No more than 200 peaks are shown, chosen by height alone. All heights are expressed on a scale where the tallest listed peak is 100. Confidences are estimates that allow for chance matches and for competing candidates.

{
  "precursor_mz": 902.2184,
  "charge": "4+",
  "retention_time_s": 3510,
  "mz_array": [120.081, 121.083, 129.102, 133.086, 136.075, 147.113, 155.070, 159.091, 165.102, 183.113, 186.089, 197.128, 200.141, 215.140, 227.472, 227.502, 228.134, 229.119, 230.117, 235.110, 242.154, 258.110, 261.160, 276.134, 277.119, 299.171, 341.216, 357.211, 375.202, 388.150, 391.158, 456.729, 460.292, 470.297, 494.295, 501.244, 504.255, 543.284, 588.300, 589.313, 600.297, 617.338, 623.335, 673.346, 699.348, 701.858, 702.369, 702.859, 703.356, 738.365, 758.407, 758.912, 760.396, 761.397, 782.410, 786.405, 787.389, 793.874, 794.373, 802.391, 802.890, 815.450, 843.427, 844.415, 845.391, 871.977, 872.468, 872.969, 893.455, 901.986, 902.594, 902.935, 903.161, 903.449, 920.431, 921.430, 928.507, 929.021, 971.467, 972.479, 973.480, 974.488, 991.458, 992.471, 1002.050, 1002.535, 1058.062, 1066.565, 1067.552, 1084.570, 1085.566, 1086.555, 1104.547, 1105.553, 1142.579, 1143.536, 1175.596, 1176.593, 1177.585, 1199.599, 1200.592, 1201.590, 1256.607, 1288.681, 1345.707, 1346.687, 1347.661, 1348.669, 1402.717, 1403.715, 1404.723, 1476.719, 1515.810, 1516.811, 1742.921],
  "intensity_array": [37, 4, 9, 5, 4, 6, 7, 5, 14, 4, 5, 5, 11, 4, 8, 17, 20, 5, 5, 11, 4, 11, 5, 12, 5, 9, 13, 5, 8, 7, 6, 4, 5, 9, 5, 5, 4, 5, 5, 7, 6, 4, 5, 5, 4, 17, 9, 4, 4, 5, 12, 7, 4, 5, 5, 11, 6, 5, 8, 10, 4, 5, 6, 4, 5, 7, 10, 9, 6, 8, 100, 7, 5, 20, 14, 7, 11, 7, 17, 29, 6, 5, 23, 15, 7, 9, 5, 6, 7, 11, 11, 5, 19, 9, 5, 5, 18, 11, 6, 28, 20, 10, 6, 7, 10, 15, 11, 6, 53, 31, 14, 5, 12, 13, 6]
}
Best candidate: KLDLNSDGQLDFQEFLNLIGGLAIAC[Carbamidomethyl]HESFIK (99%)
Molecular formula: C162H253N41O50S
Backbone bonds with an ion: 23 of 31
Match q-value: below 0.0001
Protein match: Protein S100 (S100A11, A0ABI0NLF3)
Residues: 105-136
Taxon: Bos taurus
Order taken from the database: K1-D3, N5-D7, F12-Q13, N17-L18, S29-I31
Fragment annotation: 1402.72 -> y_13+ | 120.08 -> Imm-F | 1403.72 -> y_13+ M+1 | 1199.60 -> b_11+ | 991.46 -> y_8+ | 1200.59 -> b_11+ M+1 | 228.13 -> int(LN) | 1104.55 -> y_9+ | 1175.60 -> y_10+ | 971.47 -> b_9+ | 701.86 -> y_13++ | 920.43 -> y_7+ | 1404.72 -> y_13+ M+2 | 1516.81 -> y_14+ M+1 | 341.22 -> int(LNL) | 1515.81 -> y_14+ | 758.41 -> y_14++ | 276.13 -> int(FQ) | 200.14 -> int(LN-CO) | 1176.59 -> y_10+ M+1 | 258.11 -> int(QE) | 928.51 -> y_17++ | 1084.57 -> b_10+ | 235.11 -> int(SF) | 786.41 -> b_7+ | 1085.57 -> b_10+ M+1 | 802.39 -> b_14++ | 1345.71 -> y_12+ | 1201.59 -> b_11+ M+2 | 299.17 -> int(GQL) | 470.30 -> b_4+ | 129.10 -> y_1-H2O+ | 1105.55 -> y_9+ M+1 | 794.37 -> b_14-NH3++ M+1 | 375.20 -> int(FLN) | 1067.55 -> b_10-NH3+ | 1288.68 -> y_11+ | 871.98 -> y_16++ | 388.15 -> int(SDGQ) | 1002.05 -> y_18++ | 921.43 -> y_7+ M+1 | 758.91 -> y_14++ M+1 | 147.11 -> y_1+ | 1066.57 -> y_19++ | 1742.92 -> y_16+ | 843.43 -> b_8+ | 600.30 -> b_11++ | 391.16 -> int(DFQ) | 673.35 -> y_12++ | 261.16 -> int(FL) | 186.09 -> int(GQ) | 494.30 -> y_4+ | 277.12 -> int(EF) | 1058.06 -> y_19-NH3++ | 588.30 -> y_10++ | 1086.56 -> y_9-H2O+ | 793.87 -> b_14-NH3++ | 229.12 -> int(LD) | 623.34 -> y_5+ | 357.21 -> b_3+ | 760.40 -> y_6+ | 802.89 -> b_14++ M+1 | 121.08 -> Imm-F M+1

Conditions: Sample species: Bos taurus. Recorded for this sample: strain: Holstein; material: rumen epithelium. Peptides were generated by digestion with trypsin. Acquired on Q Exactive HF with HCD.